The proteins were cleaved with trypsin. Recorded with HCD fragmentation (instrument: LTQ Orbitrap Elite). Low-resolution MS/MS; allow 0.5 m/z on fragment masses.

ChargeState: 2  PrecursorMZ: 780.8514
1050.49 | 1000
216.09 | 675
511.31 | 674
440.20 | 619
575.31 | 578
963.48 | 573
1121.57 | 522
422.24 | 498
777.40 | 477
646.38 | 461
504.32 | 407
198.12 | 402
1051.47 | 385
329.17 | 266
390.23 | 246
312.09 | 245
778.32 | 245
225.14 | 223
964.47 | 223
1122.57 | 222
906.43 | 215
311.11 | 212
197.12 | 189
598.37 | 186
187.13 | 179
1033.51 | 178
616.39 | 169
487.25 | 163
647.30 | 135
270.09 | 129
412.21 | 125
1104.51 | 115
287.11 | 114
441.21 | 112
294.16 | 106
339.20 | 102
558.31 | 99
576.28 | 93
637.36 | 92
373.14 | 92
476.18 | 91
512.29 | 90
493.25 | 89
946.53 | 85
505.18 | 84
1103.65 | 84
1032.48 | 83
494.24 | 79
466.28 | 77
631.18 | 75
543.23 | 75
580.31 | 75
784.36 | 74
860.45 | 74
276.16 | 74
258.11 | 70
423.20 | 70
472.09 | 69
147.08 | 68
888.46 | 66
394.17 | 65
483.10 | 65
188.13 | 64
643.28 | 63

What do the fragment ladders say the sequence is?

A neutral mass of 1559.688 Da follows from the precursor at m/z 780.8514 with charge 2+.

y ladder, read from the C-terminal end, beginning with water plus a proton (19.018):
y1 147.08: +128.06 = K/Q
y2 276.16: +129.08 = E
y3 390.23: +114.07 = N
y4 504.32: +114.09 = N
y5 575.31: +70.99 = A
y6 646.38: +71.07 = A
y7 777.40: +131.02 = M
y8 906.43: +129.03 = E
y9 963.48: +57.05 = G
y10 1050.49: +87.01 = S
y11 1121.57: +71.08 = A
Remainder from the last y ion to MH+: 439.13 = a gap (residues unknown)

Beginning at a proton (1.007), read the b ions from the N-terminus:
b2 225.14: +224.13 = a gap (could be H + S, in either order)
b3 312.09: +86.95 = S
b4 440.20: +128.11 = K/Q
b5 511.31: +71.11 = A
b6 598.37: +87.06 = S
b ion 784.36: +185.99 = a gap (could be W, or A + D, or E + G, or S + V, in either order)

Reading, N- to C-terminus: [224.13]S(K/Q)ASGEMAANNE(K/Q) (unresolved stretches are given as masses).

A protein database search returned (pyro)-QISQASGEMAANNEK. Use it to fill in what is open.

The gap of 224.13 is (pyro)-QI, calculated 224.116.
Its calculated mass is 1559.689 Da, and the precursor gives 1559.688.

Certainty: confident
Interpreted peaks:
ion	m/z
y1	147.08
y2	276.16
y3	390.23
y4	504.32
y5	575.31
y6	646.38
y7	777.40
y8	906.43
y9	963.48
y10	1050.49
y11	1121.57
b2	225.14
b3	312.09
b4	440.20
b5	511.31
b6	598.37
b8	784.36
y2-H2O	258.11
y3-NH3	373.14
y4-NH3	487.25
y5-NH3	558.31
y8-H2O	888.46
y10-H2O	1032.48
y10-NH3	1033.51
y11-NH3	1104.51
b3-H2O	294.16
b4-H2O	422.24
b5-H2O	493.25
b6-H2O	580.31
b7-H2O	637.36
a2	197.12
a4	412.21
b4 iso1	441.21
y4 iso1	505.18
b5 iso1	512.29
y5 iso1	576.28
y6 iso1	647.30
y7 iso1	778.32
y9 iso1	964.47
y10 iso1	1051.47
y11 iso1	1122.57